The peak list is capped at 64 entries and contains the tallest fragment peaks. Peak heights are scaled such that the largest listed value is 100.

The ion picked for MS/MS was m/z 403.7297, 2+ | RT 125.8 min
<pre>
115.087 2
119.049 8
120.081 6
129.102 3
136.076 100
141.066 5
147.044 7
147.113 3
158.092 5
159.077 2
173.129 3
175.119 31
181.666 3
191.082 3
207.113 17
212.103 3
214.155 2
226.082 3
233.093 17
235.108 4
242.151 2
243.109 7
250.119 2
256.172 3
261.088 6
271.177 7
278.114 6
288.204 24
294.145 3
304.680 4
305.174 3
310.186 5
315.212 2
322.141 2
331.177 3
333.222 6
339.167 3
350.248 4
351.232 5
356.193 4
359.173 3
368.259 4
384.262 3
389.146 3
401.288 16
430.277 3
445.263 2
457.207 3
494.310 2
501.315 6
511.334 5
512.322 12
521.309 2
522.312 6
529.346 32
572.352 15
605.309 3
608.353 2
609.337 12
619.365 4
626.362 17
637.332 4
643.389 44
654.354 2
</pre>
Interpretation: YANALVR (low, 50%); else SFAAVGVR (very low, 5%)
Another sequence also explains some of the peaks.
Identified fragments (top candidate):
- 136.076: imm. Y
- 158.092: y_1-NH3
- 175.119: y_1
- 207.113: a_2
- 235.108: b_2
- 572.352: y_5
- 626.362: y_6-NH3
- 643.389: y_6

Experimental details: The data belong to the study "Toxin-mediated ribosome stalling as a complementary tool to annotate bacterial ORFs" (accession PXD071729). The sample was prepared from Mycobacterium tuberculosis H37Rv. Digested with trypsin. These spectra were measured on Orbitrap Eclipse.